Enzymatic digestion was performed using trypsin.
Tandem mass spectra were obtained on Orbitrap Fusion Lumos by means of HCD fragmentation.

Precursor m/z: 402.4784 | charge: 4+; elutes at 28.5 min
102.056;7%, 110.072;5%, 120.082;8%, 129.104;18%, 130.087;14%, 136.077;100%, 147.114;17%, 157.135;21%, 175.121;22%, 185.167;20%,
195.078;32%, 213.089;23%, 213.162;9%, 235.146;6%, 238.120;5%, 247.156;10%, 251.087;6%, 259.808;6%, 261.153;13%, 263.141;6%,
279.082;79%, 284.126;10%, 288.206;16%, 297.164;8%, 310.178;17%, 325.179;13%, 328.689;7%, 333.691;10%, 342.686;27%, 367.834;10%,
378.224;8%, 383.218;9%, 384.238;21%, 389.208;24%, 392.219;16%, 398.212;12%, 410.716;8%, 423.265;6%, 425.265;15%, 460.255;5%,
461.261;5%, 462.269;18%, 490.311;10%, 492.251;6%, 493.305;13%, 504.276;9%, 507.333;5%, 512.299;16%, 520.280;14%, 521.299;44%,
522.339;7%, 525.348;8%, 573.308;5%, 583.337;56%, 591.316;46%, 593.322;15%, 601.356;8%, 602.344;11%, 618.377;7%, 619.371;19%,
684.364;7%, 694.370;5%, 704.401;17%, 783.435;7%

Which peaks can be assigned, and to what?
175.121 [y1+], 383.218 [y3+], 520.280 [y4+], 310.178 [y5++], 410.716 [y7++], 492.251 [y8++], 461.261 [y12+++], 525.348 [b5+], 507.333 [b5-H2O+], 110.072 [H immonium], 136.077 [Y immonium]

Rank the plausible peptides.
KPLVSVYSNVHAHR [very high]
Likely co-fragmented peptide: RLNHYVLYK, 3+, precursor 402.57. Ions: 147.114 [y1+], 384.238 [b3+], 423.265 [y3+], 521.299 [b4+], 684.364 [b5+], 783.435 [b6+]